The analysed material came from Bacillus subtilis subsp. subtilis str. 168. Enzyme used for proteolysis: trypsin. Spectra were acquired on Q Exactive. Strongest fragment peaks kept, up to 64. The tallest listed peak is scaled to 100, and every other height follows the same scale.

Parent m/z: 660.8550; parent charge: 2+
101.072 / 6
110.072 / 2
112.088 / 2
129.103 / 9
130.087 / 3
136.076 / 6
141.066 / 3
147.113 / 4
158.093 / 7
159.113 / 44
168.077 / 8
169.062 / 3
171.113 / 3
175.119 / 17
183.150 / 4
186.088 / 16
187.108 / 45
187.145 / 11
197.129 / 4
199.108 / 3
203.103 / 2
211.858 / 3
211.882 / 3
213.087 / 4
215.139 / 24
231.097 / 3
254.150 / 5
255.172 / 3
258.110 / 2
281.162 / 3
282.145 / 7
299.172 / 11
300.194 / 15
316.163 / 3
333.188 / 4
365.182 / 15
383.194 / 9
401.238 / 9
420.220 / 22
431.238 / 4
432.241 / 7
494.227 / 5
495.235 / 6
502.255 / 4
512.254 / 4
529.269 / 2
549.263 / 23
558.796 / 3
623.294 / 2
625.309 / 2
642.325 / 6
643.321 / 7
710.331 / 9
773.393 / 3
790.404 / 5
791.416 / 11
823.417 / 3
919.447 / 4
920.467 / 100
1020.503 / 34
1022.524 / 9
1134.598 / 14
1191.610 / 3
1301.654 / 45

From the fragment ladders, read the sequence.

With m/z 660.8550 and charge 2+, the precursor has a neutral mass of 1319.695 Da.

The y ions, taken from the C-terminus, build up from water plus a proton (19.018):
y1 147.113: +128.095 = K
y(n) 495.235: +348.122 = a stretch that the mass alone does not identify
y(n) 623.294: +128.059 = Q
y(n) 710.331: +87.037 = S
y(n) 823.417: +113.086 = L/I
y(n) 920.467: +97.050 = P
y(n) 1134.598: +214.131 = maybe L/I + T; order not shown
Step from the last y ion to MH+: 186.10 = maybe S + V; order not shown

b-ion ladder, read starting at the N-terminus, from a single proton (1.007):
b2 187.108: +186.101 = maybe S + V; order not shown
b3 300.194: +113.086 = L/I
b4 401.238: +101.044 = T

Partial sequence: <186.101>LTPLSQ<348.122>K. I and L are not distinguished.

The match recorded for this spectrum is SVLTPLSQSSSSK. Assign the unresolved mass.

186.101: SV, 186.100 by calculation
348.122: SSSS, 348.128 by calculation
Total: 1319.693 Da calculated, 1319.695 Da from the precursor.

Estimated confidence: firm
Fragment annotation: 147.113 -> y1, 495.235 -> y5, 623.294 -> y6, 710.331 -> y7, 823.417 -> y8, 920.467 -> y9, 1134.598 -> y11, 187.108 -> b2, 300.194 -> b3, 401.238 -> b4, 129.103 -> y1-H2O, 130.087 -> y1-NH3, 502.255 -> y10-H2O++, 558.796 -> y11-H2O++, 159.113 -> a2, 101.072 -> imm Q